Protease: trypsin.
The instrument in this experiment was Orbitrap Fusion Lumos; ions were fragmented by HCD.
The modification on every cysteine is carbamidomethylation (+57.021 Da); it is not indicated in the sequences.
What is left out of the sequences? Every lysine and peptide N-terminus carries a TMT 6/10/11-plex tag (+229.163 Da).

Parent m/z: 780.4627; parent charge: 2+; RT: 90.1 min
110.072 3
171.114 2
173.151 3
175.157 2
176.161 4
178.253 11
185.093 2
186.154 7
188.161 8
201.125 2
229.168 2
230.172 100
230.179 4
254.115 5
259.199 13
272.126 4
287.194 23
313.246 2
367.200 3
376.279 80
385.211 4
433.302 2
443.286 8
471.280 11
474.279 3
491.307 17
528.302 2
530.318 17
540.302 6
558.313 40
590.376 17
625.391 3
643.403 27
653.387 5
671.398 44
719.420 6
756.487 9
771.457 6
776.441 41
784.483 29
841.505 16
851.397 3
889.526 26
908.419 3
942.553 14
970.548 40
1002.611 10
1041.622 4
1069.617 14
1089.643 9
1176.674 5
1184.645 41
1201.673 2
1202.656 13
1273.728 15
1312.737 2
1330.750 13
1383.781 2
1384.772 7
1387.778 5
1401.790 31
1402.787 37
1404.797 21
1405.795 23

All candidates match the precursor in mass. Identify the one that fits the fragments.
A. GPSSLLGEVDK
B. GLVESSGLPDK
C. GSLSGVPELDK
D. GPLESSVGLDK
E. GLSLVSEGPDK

Select A (GPSSLLGEVDK). A count of matched b and y ions gives 19 for A, 6 for B, 6 for C, 7 for D and 6 for E.

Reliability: confident, 99%
Peaks accounted for:
| m/z | ion |
|---|---|
| 230.172 | tag ion |
| 376.279 | y1 |
| 671.398 | b5 |
| 1184.645 | b10 |
| 776.441 | y5 |
| 558.313 | b4 |
| 970.548 | b8 |
| 784.483 | b6 |
| 643.403 | a5 |
| 889.526 | y6 |
| 287.194 | b1 |
| 530.318 | a4 |
| 590.376 | y3 |
| 491.307 | y2 |
| 841.505 | b7 |
| 1273.728 | y10 |
| 942.553 | a8 |
| 1069.617 | b9 |
| 259.199 | a1 |
| 471.280 | b3 |
| 1002.611 | y7 |
| 1089.643 | y8 |
| 756.487 | a6 |
| 443.286 | a3 |
| 719.420 | y4 |
| 771.457 | parent-H2O²⁺ |
| 540.302 | b4-H2O |
| 254.115 | PSS-H2O internal |
| 1176.674 | y9 |
| 653.387 | b5-H2O |
| 1041.622 | a9 |
| 272.126 | PSS internal |
| 385.211 | PSSL internal |
| 474.279 | y2-NH3 |
| 201.125 | SL internal |
| 171.114 | LG internal |
| 185.093 | PS internal |